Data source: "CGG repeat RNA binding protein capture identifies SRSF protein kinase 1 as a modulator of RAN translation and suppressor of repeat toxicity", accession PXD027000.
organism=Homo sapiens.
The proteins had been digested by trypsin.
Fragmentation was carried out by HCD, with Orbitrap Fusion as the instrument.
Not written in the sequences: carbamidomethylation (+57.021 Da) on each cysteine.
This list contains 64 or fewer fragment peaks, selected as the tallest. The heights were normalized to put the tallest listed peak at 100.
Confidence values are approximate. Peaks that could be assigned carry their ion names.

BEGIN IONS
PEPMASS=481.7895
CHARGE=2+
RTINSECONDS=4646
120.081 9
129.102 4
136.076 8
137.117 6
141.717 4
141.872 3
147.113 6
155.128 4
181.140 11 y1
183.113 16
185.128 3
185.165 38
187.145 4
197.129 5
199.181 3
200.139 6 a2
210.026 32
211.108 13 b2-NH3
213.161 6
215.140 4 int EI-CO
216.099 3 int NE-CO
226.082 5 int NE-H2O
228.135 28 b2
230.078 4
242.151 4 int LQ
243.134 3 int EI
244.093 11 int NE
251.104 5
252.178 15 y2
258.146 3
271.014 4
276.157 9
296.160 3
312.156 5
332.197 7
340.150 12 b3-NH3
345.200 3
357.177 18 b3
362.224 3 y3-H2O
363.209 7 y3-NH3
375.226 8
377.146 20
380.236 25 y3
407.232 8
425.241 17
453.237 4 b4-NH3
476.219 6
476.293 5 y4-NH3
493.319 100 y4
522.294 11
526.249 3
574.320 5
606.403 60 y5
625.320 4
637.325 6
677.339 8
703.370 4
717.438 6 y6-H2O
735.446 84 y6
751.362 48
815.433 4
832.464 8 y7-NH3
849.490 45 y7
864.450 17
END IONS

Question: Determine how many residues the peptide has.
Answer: Residues: 8.

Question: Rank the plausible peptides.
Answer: LNEILQAR[+6.0201] (confidence 99%)

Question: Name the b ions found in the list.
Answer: b2 and b3.

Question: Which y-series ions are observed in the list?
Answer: y1, y2, y3, y4, y5, y6 and y7.

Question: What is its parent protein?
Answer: Eukaryotic translation initiation factor 3 subunit C-like protein (EIF3CL, B5ME19), residues 334 to 341 (not unique: other genes encoding it, 1).

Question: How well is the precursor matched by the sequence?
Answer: Theoretical m/z = 481.7899, thus error = -0.8 ppm.